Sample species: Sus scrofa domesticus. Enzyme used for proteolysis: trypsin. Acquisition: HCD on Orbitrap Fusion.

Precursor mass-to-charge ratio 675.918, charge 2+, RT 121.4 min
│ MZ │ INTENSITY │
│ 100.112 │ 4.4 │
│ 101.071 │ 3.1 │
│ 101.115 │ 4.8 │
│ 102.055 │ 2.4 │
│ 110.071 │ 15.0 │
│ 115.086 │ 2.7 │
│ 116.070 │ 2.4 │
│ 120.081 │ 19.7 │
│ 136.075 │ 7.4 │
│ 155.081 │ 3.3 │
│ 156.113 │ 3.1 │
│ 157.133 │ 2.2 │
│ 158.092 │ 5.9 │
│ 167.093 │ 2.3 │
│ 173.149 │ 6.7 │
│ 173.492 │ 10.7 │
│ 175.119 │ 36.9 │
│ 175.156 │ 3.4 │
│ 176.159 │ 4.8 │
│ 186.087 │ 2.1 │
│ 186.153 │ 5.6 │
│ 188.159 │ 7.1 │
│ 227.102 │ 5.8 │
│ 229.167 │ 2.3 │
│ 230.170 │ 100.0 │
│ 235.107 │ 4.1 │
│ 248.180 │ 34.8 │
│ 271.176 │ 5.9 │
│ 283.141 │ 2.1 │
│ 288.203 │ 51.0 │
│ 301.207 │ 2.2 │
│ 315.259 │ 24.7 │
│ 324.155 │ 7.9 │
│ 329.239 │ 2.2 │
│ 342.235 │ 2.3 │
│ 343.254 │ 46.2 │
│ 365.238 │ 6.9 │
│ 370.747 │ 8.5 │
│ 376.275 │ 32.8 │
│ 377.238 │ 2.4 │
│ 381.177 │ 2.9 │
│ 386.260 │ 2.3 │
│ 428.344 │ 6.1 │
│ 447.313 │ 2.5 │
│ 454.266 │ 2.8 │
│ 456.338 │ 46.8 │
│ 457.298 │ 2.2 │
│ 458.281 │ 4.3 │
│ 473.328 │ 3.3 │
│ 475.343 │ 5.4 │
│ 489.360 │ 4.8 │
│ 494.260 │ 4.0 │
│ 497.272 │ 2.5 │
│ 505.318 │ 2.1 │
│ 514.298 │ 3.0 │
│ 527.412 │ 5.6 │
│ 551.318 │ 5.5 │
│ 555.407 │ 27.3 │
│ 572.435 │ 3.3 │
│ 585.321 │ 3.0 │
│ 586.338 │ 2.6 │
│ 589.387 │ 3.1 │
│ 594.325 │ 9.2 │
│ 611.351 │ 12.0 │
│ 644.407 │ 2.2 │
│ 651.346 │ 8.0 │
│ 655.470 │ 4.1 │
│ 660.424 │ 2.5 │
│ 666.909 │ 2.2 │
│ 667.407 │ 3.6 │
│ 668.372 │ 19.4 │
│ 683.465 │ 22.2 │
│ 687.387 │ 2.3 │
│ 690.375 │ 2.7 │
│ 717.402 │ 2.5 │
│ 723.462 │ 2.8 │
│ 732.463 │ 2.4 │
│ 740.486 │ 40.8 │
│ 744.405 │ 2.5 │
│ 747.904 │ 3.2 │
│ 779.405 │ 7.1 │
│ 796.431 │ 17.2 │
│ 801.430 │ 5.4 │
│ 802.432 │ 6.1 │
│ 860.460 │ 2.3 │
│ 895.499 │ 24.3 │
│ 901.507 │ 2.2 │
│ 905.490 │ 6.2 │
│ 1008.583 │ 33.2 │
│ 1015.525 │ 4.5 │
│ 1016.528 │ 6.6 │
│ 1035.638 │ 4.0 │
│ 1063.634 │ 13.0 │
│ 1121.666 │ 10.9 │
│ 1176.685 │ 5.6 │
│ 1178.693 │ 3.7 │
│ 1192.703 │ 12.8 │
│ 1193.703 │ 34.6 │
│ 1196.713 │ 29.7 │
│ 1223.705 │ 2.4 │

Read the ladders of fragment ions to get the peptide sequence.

The precursor at m/z 675.918 with charge 2+ has a neutral mass of 1349.821 Da.

Here is the y series, read from the C-terminus and starting from water plus a proton (19.018):
y1 175.119: +156.101 = R
y2 288.203: +113.084 = L/I
y4 514.298: +226.095 = perhaps E + P (order unknown)
y5 611.351: +97.053 = P
y6 668.372: +57.021 = G
y7 796.431: +128.059 = Q
y8 895.499: +99.068 = V
y9 1008.583: +113.084 = L/I
Between the last y ion and the whole peptide (MH+): 342.25 = L/I with the terminal +229.16

b ladder (N-terminus first), start = proton (1.007):
b1 343.254: +342.247 = L/I with the terminal +229.16
b2 456.338: +113.084 = L/I
b3 555.407: +99.069 = V
b4 683.465: +128.058 = Q
b5 740.486: +57.021 = G
b? 1063.634: +323.148 = perhaps H + W (order unknown)
Gap between the last b ion and the whole peptide (MH+, less water): 269.18 = perhaps L/I + R (order unknown)

That gives [TMT6plex]-LLVQGP<gap 226.095>LR; these steps do not settle the rest. Each L may be isoleucine.

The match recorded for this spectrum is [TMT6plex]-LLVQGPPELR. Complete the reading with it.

The gap of 226.095 is PE, calculated 226.095.
Whole peptide: calculated 1349.823 Da, measured 1349.821.

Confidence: 0.99
What each peak is: imm Q (101.07), imm E (102.06), internal GP (155.08), y1-NH3 (158.09), y1 (175.12), internal QG (186.09), internal PE (227.10), intact tag (230.17), y2-NH3 (271.18), internal QGP (283.14), y2 (288.20), a1 (315.26), internal PPE (324.16), b1 (343.25), internal GPPE (381.18), a2 (428.34), b2 (456.34), y4-NH3 (497.27), y4 (514.30), a3 (527.41), b3 (555.41), y5-NH3 (594.33), y5 (611.35), y6-NH3 (651.35), a4 (655.47), prec-H2O^2 (666.91), prec-NH3^2 (667.41), y6 (668.37), b4 (683.47), b5-NH3 (723.46), b5 (740.49), y7-NH3 (779.41), y7 (796.43), y8 (895.50), y9 (1008.58), a8 (1035.64), b8 (1063.63)